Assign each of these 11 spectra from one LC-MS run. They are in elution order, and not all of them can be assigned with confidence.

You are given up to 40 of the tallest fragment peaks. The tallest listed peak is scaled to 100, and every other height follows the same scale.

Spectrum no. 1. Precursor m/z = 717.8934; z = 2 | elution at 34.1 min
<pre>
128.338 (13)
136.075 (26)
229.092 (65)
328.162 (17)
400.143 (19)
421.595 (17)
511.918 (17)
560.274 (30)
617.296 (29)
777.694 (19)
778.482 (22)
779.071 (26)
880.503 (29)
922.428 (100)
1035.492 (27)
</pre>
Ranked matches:
  NNVQVALQNIGHK - 85%
  anything else - 15%
Share of listed intensity explained: 24%
Cleavages seen: 3 of 12
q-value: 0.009
Protein's organism: Paramecium tetraurelia
Precursor neutral mass: 1433.772 Da
Order not shown by the fragments: Q4-V5, A6-K13
Fragment assignments:
b2 229.09
b3 328.16
y8 880.50

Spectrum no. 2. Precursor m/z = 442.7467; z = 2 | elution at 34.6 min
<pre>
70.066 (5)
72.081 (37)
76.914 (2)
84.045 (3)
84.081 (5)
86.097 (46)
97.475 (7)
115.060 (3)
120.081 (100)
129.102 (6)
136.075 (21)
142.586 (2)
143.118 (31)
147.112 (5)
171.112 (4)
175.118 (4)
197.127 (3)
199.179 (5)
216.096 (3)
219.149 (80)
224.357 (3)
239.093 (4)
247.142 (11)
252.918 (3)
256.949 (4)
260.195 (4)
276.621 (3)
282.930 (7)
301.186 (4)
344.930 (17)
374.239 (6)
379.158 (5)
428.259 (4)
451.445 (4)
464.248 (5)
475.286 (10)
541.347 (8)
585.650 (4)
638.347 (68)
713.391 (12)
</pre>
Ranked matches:
  FVYTGGIK - 70%
  anything else - 30%
Precursor neutral mass: 883.479 Da
Fragment assignments:
imm. V 72.08
imm. K-NH3 84.08
imm. L/I 86.10
imm. F 120.08
y1-H2O 129.10
imm. Y 136.08
GI-CO internal 143.12
y1 147.11
GI internal 171.11
TGG internal 216.10
a2 219.15
b2 247.14
y2 260.20
y4 374.24
YTGG internal 379.16
y5 475.29
y6 638.35

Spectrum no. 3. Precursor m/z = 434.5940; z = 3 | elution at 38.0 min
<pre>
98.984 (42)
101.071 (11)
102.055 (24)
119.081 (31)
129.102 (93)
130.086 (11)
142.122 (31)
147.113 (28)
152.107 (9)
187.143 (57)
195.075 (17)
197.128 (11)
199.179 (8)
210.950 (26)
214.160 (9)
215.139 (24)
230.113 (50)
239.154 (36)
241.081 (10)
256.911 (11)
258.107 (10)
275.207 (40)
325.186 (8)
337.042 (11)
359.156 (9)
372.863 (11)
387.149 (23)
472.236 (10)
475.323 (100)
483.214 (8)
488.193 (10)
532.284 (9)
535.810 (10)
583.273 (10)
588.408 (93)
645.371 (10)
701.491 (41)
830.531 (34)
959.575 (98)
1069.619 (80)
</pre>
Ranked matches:
  LTQEEILSLKK - 99%
Share of listed intensity explained: 75%
Cleavages seen: 8 of 10
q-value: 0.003
Protein's organism: Paramecium tetraurelia
Precursor neutral mass: 1300.760 Da
Order not shown by the fragments: L1-T2, S8-L9
Fragment assignments:
imm. Q 101.07
imm. E 102.06
y1-H2O 129.10
y1-NH3 130.09
y1 147.11
a2 187.14
b2-H2O 197.13
b2 215.14
TQ internal 230.11
QE internal 258.11
y2 275.21
b3-H2O 325.19
TQE internal 359.16
QEE internal 387.15
b4 472.24
y4 475.32
y9-NH3++ 535.81
b5-H2O 583.27
y5 588.41
y6 701.49
y7 830.53
y8 959.58
y9-H2O 1069.62

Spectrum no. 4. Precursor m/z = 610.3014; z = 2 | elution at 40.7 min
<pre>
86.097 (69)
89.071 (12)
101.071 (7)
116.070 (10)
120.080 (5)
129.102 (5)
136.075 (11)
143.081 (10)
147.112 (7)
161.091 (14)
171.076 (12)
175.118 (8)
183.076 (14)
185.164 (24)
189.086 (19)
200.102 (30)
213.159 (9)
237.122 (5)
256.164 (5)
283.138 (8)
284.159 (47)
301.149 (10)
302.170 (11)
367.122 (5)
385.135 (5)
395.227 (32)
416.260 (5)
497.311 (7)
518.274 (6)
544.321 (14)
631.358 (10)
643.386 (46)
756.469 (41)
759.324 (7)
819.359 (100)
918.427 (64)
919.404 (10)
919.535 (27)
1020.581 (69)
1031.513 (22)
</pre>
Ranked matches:
  STLVC[Carbamidomethyl]PLC[Carbamidomethyl]NR - 70%
  anything else - 30%
Precursor neutral mass: 1218.588 Da
Fragment assignments:
imm. L/I 86.10
a2 161.09
b2-H2O 171.08
y1 175.12
LV-CO internal 185.16
b2 189.09
LV internal 213.16
b3-H2O 284.16
b3 302.17
y6 819.36
y7 918.43
y8 1031.51
Likely interfering peptide: AQTYIVQQLR (2+, m/z 610.34): b2 200.10, b3 301.15, y3 416.26, y4 544.32, y5 643.39, y6 756.47, y7 919.54, y8 1020.58

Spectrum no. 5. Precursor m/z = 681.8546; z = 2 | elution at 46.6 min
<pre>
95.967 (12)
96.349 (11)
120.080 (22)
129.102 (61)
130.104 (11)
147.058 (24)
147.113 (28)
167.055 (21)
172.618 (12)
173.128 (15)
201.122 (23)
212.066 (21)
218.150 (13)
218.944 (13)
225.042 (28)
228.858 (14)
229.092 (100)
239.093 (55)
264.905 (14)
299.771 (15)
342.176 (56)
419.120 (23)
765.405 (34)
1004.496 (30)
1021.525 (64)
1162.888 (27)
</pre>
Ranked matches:
  NNIQQFEQLTK - 85%
  anything else - 15%
Share of listed intensity explained: 57%
Cleavages seen: 4 of 10
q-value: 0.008
Protein's organism: Paramecium tetraurelia
Precursor neutral mass: 1361.695 Da
Order not shown by the fragments: F6-T10
Fragment assignments:
imm. F 120.08
y1-H2O 129.10
y1-H2O isotope 130.10
y1 147.11
b2-NH3 212.07
b2 229.09
b3 342.18
y6 765.41
y8-NH3 1004.50
y8 1021.53

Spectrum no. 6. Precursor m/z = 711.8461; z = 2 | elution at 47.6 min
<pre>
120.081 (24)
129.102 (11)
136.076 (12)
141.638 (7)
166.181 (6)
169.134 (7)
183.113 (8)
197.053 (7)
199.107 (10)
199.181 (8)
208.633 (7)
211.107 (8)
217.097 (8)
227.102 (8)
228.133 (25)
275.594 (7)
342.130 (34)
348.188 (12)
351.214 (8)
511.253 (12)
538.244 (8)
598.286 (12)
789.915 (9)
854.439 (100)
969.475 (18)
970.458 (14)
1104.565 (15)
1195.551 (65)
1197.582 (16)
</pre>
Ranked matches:
  INPEDPVFYNSK - 85%
  anything else - 15%
Share of listed intensity explained: 72%
Cleavages seen: 5 of 11
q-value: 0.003
Protein's organism: Paramecium tetraurelia
Precursor neutral mass: 1421.678 Da
Order not shown by the fragments: I1-N2, P3-E4, P6-F8, N10-K12
Fragment assignments:
imm. F 120.08
y1-H2O 129.10
imm. Y 136.08
PE-CO internal 199.11
b2-NH3 211.11
PE internal 227.10
b2 228.13
PED internal 342.13
y3 348.19
y4 511.25
y10++ 598.29
y7 854.44
y8 969.48
y10 1195.55

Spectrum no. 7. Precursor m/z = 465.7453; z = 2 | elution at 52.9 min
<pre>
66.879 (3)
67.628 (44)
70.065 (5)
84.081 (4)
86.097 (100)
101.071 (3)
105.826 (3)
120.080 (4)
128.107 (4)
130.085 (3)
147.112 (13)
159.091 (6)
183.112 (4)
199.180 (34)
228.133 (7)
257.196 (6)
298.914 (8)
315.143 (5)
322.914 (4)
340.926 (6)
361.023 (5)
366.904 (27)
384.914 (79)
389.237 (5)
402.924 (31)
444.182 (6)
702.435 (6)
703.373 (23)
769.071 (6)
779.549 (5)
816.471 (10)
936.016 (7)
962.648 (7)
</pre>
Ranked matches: unknown
Precursor neutral mass: 929.476 Da

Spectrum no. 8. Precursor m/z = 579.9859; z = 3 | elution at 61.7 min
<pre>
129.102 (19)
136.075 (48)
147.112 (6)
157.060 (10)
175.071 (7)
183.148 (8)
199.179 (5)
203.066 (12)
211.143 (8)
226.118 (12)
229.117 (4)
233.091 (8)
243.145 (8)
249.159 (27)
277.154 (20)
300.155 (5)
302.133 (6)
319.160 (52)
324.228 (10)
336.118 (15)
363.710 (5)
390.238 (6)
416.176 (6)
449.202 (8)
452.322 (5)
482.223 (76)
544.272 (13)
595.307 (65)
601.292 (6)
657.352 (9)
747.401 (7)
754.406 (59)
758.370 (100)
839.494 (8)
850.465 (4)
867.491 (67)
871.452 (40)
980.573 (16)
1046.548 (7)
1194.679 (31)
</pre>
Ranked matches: no reliable match
Precursor neutral mass: 1736.936 Da

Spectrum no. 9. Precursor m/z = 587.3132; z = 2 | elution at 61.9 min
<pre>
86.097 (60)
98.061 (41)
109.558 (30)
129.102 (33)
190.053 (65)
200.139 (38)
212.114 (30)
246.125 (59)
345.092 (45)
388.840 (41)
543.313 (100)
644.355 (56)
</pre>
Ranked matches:
  [Acetyl]-M[Oxidation]QVLTPADLK - 60%
  anything else - 40%
Precursor neutral mass: 1172.612 Da
Fragment assignments:
imm. L/I 86.10
y1-H2O 129.10
b1 190.05
y5 543.31
y6 644.36

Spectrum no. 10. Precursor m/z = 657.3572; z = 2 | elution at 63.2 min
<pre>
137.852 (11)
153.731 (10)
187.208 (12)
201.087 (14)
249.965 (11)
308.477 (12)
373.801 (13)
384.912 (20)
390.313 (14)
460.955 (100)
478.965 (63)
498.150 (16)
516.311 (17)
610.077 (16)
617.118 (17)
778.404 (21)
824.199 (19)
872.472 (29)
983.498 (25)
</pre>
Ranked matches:
  EALQNEIDLLR - 75%
  anything else - 25%
Precursor neutral mass: 1312.700 Da
Fragment assignments:
b2 201.09
y4 516.31
y7 872.47
y8-NH3 983.50

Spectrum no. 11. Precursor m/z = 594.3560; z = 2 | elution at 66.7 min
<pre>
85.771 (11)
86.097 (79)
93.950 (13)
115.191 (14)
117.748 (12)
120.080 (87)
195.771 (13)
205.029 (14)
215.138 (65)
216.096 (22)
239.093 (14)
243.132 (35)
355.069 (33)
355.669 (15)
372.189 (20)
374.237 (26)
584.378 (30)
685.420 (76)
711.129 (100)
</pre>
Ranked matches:
  ELFITPLVQK - 75%
  anything else - 25%
Precursor neutral mass: 1186.697 Da
Fragment assignments:
imm. L/I 86.10
imm. F 120.08
a2 215.14
b2 243.13
b3-H2O 372.19
y3 374.24
y5 584.38
y6 685.42

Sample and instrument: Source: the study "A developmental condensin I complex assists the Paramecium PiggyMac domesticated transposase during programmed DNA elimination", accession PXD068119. Organism(s): Paramecium tetraurelia. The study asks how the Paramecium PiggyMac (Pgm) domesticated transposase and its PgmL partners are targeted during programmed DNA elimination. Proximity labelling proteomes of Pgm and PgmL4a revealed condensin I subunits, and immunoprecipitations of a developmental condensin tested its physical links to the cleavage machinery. Proximity-labelled proteins separated in gel; plugs destained, reduced (DTT), alkylated (IAA), trypsin digested, ZipTip desalted; nano-LC C18 98-min gradient on Q Exactive Plus, positive mode, Top20 HCD DDA. Proteolysis was carried out with trypsin.